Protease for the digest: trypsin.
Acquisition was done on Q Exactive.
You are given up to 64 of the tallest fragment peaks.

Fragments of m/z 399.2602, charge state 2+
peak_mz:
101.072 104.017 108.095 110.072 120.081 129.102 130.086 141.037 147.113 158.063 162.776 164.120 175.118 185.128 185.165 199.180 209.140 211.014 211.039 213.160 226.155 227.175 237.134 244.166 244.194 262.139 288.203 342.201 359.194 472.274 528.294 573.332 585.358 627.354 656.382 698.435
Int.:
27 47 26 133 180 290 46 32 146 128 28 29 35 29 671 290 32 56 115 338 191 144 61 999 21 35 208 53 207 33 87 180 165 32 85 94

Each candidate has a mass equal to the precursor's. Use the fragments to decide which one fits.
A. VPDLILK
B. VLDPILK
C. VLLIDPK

(C)

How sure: 99%
Labelled peaks: y1-H2O at 129.102 | y1-NH3 at 130.086 | y1 at 147.113 | a2 at 185.165 | internal-LL-CO at 199.180 | b2 at 213.160 | y2-H2O at 226.155 | internal-LL at 227.175 | y2 at 244.166 | internal-LID at 342.201 | y3 at 359.194 | y4 at 472.274 | y5 at 585.358 | y6 at 698.435